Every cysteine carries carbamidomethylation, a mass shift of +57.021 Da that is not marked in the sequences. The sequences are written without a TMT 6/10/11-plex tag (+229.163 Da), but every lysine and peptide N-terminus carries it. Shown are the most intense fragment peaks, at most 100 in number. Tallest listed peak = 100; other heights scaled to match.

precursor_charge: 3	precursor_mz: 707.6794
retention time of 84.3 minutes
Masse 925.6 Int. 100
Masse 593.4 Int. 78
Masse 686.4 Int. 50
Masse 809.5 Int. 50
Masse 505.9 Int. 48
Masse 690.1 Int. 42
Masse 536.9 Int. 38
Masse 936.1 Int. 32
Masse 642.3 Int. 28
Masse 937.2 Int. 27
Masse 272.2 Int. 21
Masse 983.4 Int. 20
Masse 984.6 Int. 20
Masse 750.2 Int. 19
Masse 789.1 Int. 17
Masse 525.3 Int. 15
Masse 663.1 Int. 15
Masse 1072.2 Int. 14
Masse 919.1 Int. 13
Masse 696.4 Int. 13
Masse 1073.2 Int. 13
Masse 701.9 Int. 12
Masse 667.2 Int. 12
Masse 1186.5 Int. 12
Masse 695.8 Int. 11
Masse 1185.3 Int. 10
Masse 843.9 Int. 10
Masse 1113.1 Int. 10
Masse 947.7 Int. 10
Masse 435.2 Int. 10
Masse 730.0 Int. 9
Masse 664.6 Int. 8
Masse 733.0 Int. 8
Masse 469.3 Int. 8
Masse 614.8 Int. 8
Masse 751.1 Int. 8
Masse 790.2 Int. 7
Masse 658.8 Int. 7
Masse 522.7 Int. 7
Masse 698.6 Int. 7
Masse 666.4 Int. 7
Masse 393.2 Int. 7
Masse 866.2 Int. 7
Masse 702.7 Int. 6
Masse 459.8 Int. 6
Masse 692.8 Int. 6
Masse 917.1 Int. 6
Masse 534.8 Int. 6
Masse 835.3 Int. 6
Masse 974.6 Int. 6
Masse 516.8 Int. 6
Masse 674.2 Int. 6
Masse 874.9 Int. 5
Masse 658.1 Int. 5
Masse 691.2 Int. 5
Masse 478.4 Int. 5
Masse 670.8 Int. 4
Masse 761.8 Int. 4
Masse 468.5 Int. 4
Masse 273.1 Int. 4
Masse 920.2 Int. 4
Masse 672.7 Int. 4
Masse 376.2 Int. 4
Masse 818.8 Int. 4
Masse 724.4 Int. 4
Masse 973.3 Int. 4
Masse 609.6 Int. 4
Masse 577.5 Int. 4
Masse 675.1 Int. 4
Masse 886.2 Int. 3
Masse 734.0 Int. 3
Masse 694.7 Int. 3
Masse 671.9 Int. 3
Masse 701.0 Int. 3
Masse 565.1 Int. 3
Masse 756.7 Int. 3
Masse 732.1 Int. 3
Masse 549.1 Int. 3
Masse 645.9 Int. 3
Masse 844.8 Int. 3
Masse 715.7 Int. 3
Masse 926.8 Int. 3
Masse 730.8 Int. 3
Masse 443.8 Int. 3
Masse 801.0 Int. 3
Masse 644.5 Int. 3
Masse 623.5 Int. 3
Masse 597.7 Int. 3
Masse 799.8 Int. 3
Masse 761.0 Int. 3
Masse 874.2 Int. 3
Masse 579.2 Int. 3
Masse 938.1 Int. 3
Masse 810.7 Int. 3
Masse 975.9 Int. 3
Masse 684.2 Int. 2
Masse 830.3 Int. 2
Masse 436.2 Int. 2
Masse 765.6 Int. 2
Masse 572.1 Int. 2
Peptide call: EDTVDPWLWSNNYPR
Chance of being right: 99%
Mods: only the fixed ones | Intensity explained: 47% | Bond coverage: 10 of 14 | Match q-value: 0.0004 | Protein match: G-protein coupled receptor-associated sorting protein 1 (Gprasp1, Q5U4C1) | Position in protein: 696-710 | Protein's organism: Mus musculus | Precursor neutral mass: 2120.016 Da
Peaks accounted for:
272.2	y2
435.2	y3
549.1	y4
663.1	y5
750.2	y6
936.1	y7
468.5	y7 2+
525.3	y8 2+
667.2	y10 2+
674.2	b4
789.1	b5
886.2	b6
1072.2	b7
536.9	b7 2+
1185.3	b8
593.4	b8 2+
686.4	b9 2+
730.0	b10 2+
843.9	b12 2+
925.6	b13 2+
919.1	y7-NH3
701.9	p-H2O 3+
436.2	y3 M+1
751.1	y6 M+1
790.2	b5 M+1
920.2	y7-NH3 M+1

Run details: Organism: Mus musculus. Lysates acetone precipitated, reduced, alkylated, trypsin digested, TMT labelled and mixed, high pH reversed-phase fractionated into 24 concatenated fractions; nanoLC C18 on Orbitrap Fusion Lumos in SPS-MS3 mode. Digestion of the proteins employed trypsin. How were the ions fragmented? By CID. MS2 resolution: low (0.5 m/z tolerance).